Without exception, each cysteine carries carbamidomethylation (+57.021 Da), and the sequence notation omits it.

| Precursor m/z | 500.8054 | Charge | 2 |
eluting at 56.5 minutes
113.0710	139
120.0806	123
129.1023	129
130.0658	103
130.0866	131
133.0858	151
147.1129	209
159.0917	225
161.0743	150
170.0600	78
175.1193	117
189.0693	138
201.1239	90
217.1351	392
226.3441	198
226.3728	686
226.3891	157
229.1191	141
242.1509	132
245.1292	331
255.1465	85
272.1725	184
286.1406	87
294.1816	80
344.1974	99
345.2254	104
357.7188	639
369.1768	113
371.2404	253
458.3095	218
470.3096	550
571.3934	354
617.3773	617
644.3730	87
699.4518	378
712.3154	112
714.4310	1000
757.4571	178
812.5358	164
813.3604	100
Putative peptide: GMIQLIVAR - 90%
Theoretical neutral mass: 999.5899 Da
Mass error: +6.3 ppm
Bond coverage: 6 of 8
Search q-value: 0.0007
Observed mass: 999.596 Da
Fragment annotation:
113.0710	139 unassigned
120.0806	123 unassigned
129.1023	129 unassigned
130.0658	103 unassigned
130.0866	131 unassigned
133.0858	151 unassigned
147.1129	209 unassigned
159.0917	225 unassigned
161.0743	150 a2
170.0600	78 unassigned
175.1193	117 y1
189.0693	138 b2
201.1239	90 unassigned
217.1351	392 unassigned
226.3441	198 unassigned
226.3728	686 unassigned
226.3891	157 unassigned
229.1191	141 unassigned
242.1509	132 unassigned
245.1292	331 unassigned
255.1465	85 unassigned
272.1725	184 unassigned
286.1406	87 unassigned
294.1816	80 unassigned
344.1974	99 unassigned
345.2254	104 y3
357.7188	639 unassigned
369.1768	113 unassigned
371.2404	253 unassigned
458.3095	218 y4
470.3096	550 unassigned
571.3934	354 y5
617.3773	617 unassigned
644.3730	87 unassigned
699.4518	378 y6
712.3154	112 unassigned
714.4310	1000 unassigned
757.4571	178 unassigned
812.5358	164 y7
813.3604	100 unassigned
Probably mixed in: GDLPFVVPR [z=2] - 272.1725 = y2, 286.1406 = b3, 371.2404 = y3, 470.3096 = y4, 617.3773 = y5, 714.4310 = y6

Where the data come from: This sample is of Homo sapiens origin. Pan-14-3-3 antibody immunoprecipitation from 1 mg lysate on protein A/G magnetic beads, on-bead trypsin digestion, C18 desalting; nanoLC C18 50 cm, 68 min gradient, Orbitrap Exploris 480, DDA HCD positive mode. Conditions of this sample: strain: MCF7; material: cells; extract: pan-14-3-3 immunoprecipitation. Cleavage enzyme: trypsin. MS instrument: Orbitrap Exploris 480 | fragmentation: HCD.